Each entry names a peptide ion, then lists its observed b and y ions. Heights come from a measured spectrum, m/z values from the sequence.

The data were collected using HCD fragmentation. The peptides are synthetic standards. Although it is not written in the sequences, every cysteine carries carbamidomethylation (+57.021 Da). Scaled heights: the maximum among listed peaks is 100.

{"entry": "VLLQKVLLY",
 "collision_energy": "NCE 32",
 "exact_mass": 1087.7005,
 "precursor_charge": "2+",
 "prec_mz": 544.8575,
 "peaks": [[182.0812, 67, "y1"], [213.1598, 100, "b2"], [295.1652, 36, "y2"], [326.2438, 15, "b3"], [397.7786, 1, "b7^2"], [408.2493, 3, "y3"], [438.7813, 9, "y7^2"], [495.3233, 2, "y8^2"], [507.3177, 2, "y4"], [582.3973, 74, "b5"], [635.4127, 37, "y5"], [681.4658, 32, "b6"], [763.4713, 34, "y6"], [794.5499, 42, "b7"], [876.5553, 49, "y7"], [907.6339, 10, "b8"], [989.6394, 6, "y8"]]}

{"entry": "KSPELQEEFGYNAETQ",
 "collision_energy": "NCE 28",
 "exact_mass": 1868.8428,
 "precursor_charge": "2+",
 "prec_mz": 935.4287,
 "peaks": [[147.0764, 44, "y1"], [216.1343, 9, "b2"], [248.1241, 100, "y2"], [377.1667, 9, "y3"], [442.2296, 8, "b4"], [448.2038, 6, "y4"], [555.3137, 11, "b5"], [562.2467, 7, "y5"], [573.2773, 2, "b10^2"], [654.8090, 4, "b11^2"], [683.3723, 11, "b6"], [711.8304, 11, "b12^2"], [725.3101, 3, "y6"], [747.3490, 34, "b13^2"], [782.3315, 5, "y7"], [811.8703, 7, "b14^2"], [812.4149, 14, "b7"], [862.3941, 13, "b15^2"], [929.4000, 6, "y8"], [941.4575, 20, "b8"], [1058.4425, 1, "y9"], [1088.5259, 19, "b9"], [1145.5474, 11, "b10"], [1187.4851, 1, "y10"], [1308.6107, 15, "b11"], [1422.6536, 7, "b12"], [1493.6907, 5, "b13"], [1622.7333, 4, "b14"]]}

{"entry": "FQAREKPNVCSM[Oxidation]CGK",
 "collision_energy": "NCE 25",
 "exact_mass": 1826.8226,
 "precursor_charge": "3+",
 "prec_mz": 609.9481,
 "peaks": [[204.1343, 25, "y2"], [276.1343, 35, "b2"], [364.1649, 33, "y3"], [380.7086, 10, "b6^2"], [429.1693, 12, "y7^2"], [429.2350, 15, "b7^2"], [486.2565, 21, "b8^2"], [534.7172, 83, "y9^2"], [535.7907, 52, "b9^2"], [598.7646, 13, "y10^2"], [615.8060, 25, "b10^2"], [632.3151, 12, "b5"], [732.8398, 23, "b12^2"], [758.2630, 100, "y6"], [760.4100, 71, "b6"], [776.8551, 52, "y13^2"], [812.8551, 13, "b13^2"], [840.8843, 8, "y14^2"], [841.3658, 40, "b14^2"], [857.3314, 38, "y7"], [1068.4271, 15, "y9"]]}